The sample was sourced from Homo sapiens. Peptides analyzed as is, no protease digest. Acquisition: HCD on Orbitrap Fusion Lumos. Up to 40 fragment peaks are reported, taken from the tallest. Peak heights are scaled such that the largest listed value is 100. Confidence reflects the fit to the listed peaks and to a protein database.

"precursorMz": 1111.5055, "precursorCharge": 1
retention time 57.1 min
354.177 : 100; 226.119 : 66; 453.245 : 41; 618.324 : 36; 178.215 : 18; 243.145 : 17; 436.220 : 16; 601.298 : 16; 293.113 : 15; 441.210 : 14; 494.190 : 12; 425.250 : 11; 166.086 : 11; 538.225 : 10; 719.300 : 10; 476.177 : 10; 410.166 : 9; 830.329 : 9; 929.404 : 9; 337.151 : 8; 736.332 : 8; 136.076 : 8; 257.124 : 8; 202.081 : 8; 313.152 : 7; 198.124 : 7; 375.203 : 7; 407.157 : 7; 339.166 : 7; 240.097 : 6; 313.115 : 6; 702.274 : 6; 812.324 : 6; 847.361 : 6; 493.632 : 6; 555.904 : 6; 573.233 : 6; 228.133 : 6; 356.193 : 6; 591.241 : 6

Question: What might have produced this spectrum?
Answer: YENSPQQVF
Reliability: 0.99

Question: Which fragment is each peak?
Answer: 166.086: y1 | 618.324: y5 | 293.113: b2 | 407.157: b3 | 494.190: b4 | 591.241: b5 | 719.300: b6 | 847.361: b7 | 375.203: y3-H2O | 601.298: y5-NH3 | 476.177: b4-H2O | 573.233: b5-H2O | 702.274: b6-NH3 | 830.329: b7-NH3 | 929.404: b8-NH3 | 313.152: internal SPQ | 354.177: internal PQQ | 356.193: internal QQV | 441.210: internal SPQQ | 453.245: internal PQQV | 136.076: imm(Y)

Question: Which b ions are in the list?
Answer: b2, b3, b4, b5, b6 and b7.

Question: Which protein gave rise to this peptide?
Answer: Complement C3 (C3, P01024), residues 210 to 218.

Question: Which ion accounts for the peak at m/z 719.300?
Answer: The signal at m/z 719.300 corresponds to b6, namely the first 6 residues (YENSPQ), charge 1+.